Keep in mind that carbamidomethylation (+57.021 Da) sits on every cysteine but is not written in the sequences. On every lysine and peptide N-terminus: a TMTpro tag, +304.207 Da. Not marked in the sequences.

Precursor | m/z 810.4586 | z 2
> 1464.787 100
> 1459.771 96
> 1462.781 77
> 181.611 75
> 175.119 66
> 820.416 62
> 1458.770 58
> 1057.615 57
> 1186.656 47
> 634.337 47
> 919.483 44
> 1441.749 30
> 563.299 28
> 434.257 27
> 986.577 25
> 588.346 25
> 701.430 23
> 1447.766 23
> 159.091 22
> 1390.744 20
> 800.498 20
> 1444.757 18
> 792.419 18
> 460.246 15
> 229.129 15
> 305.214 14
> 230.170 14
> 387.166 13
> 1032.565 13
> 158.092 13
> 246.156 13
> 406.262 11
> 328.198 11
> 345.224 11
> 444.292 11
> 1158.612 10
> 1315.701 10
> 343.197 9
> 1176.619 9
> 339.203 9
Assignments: 175.12 -> y1+ +R | 246.16 -> y2+ +A | 345.22 -> y3+ +V | 444.29 -> y4+ +V | 588.35 -> y6+ +GS | 701.43 -> y7+ +I | 800.50 -> y8+ +V | 986.58 -> y9+ +W | 1057.62 -> y10+ +A | 1186.66 -> y11+ +E | 434.26 -> b1+ +E | 563.30 -> b2+ +E | 634.34 -> b3+ +A | 820.42 -> b4+ +W | 919.48 -> b5+ +V | 1032.57 -> b6+ +I | 1176.62 -> b8+ +GS | 158.09 -> y1-NH3+ | 229.13 -> y2-NH3+ | 328.20 -> y3-NH3+ | 1158.61 -> b8-H2O+ | 406.26 -> a1+ | 792.42 -> a4+ | 343.20 -> int(GSVV) | 387.17 -> int(EAW) | 159.09 -> immonium W | 305.21 -> whole tag
Putative peptide: EEAWVIGSVVAR [almost certain]
Modified residues: only the fixed ones | Molecular formula: C67[13C]7H119N17[15N]2O21 | Calculated mass: 1618.9003 Da | Error: +1.4 ppm | Bonds covered: 10 of 11 | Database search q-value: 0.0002 | Taxon: Homo sapiens | Residues the ladder does not order: G7-S8

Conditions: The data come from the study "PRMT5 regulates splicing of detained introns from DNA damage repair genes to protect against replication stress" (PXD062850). The sample analysed here came from Homo sapiens. Sample conditions: material: Merkel cell carcinoma cells. Enzyme used for proteolysis: trypsin. Mass spectrometer: Orbitrap Eclipse. Fragmentation method: HCD.